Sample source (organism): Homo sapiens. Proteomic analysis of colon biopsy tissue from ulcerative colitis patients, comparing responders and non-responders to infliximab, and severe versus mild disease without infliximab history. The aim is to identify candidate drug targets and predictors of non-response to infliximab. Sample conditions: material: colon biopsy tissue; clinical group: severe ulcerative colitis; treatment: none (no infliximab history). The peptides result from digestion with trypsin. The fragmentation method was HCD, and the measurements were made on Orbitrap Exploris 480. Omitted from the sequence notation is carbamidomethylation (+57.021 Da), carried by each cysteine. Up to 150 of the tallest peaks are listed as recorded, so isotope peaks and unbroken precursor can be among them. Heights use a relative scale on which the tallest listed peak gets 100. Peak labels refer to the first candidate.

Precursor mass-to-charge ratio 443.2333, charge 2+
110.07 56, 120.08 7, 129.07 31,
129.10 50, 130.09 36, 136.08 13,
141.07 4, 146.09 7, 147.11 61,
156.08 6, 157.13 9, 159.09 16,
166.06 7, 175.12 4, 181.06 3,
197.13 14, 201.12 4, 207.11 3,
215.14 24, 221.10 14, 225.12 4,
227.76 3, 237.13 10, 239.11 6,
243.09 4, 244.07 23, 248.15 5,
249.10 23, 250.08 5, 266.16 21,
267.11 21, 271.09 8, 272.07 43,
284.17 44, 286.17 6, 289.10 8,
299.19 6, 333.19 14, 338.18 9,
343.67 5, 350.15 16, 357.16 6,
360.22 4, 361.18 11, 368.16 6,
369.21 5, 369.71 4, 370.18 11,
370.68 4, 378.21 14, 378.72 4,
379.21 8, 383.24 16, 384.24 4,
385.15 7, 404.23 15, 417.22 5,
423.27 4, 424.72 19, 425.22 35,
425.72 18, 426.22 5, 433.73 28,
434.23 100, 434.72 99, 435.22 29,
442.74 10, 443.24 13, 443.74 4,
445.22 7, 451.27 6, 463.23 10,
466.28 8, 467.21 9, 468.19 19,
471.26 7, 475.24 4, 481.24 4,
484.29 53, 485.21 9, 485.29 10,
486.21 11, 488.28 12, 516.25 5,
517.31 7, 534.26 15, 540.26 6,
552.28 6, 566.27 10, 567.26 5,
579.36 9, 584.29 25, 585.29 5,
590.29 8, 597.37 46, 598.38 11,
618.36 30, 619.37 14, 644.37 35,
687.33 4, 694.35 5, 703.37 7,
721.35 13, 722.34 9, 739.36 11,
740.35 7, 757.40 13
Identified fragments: 147.11 is y1 | 284.17 is y2 | 383.24 is y3 | 484.29 is y4 | 597.37 is y5 | 299.19 is y5²⁺ | 757.40 is y6 | 379.21 is y6²⁺ | 289.10 is b2 | 739.36 is b6 | 370.18 is b6²⁺ | 129.10 is y1-H2O | 130.09 is y1-NH3 | 266.16 is y2-H2O | 466.28 is y4-H2O | 579.36 is y5-H2O | 271.09 is b2-H2O | 272.07 is b2-NH3 | 385.15 is b3-NH3 | 485.21 is b4-H2O | 486.21 is b4-NH3 | 584.29 is b5-H2O | 721.35 is b6-H2O | 722.34 is b6-NH3 | 361.18 is b6-H2O²⁺ | 434.23 is prec-H2O²⁺ | 434.72 is prec-NH3²⁺ | 443.24 is prec²⁺ | 197.13 is internal-LT-H2O | 201.12 is internal-TV | 215.14 is internal-LT | 338.18 is internal-TVH | 451.27 is internal-LTVH | 110.07 is immonium H | 370.68 is b6²⁺ M+1 | 435.22 is prec-NH3²⁺ M+1 | 443.74 is prec²⁺ M+1 | 485.29 is y4 M+1 | 585.29 is b5-H2O M+1 | 598.38 is y5 M+1
Call: QCLTVHK
Probability correct: 0.99
Chemical formula: C37H64N12O11S | Explained intensity: 57% | Bonds covered: 6 of 6 | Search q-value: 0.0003 | Source protein: WD repeat-containing protein 1 (WDR1, O75083) | Position in protein: 324-330 | Taxon: Homo sapiens | Observed mass: 884.452 Da | Cleavage: one end was not made by the enzyme